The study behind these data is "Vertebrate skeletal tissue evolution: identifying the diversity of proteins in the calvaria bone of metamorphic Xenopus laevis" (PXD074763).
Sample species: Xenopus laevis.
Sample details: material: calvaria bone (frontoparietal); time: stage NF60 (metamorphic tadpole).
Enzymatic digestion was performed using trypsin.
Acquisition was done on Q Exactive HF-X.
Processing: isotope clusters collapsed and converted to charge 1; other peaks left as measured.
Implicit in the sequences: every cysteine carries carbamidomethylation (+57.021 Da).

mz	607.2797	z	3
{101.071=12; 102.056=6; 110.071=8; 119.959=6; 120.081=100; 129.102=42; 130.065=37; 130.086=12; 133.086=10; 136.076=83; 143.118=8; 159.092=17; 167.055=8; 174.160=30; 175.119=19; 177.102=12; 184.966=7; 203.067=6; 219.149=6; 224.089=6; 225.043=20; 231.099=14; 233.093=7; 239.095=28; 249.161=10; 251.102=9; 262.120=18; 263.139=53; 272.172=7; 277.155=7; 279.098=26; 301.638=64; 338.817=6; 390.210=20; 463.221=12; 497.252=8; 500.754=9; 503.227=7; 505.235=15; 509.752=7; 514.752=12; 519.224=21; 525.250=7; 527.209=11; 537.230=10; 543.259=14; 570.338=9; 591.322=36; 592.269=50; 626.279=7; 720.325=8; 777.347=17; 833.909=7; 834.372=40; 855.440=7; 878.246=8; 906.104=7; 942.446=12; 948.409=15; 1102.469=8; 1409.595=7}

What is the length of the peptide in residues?
Its length is 16 residues.

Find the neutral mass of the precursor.
Neutral mass: 1818.817 Da; formula: (m/z − 1.00728) × 3.

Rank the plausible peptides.
#1 YDYLAVFNGGQSDNTR	99%

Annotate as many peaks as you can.
mz,ion
120.081,Imm-F
136.076,Imm-Y
592.269,y5
834.372,y8
279.098,b2
390.210,y3
175.119,y1
777.347,y7
505.235,y4
948.409,y9
463.221,internal-DYLA
101.071,Imm-Q
537.230,b4-H2O
251.102,a2
720.325,y6
626.279,b5

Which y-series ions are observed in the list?
y1, y3, y4, y5, y6, y7, y8 and y9.

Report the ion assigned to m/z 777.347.
At m/z 777.347: y7, corresponding to the last 7 residues (GQSDNTR), charge 1+.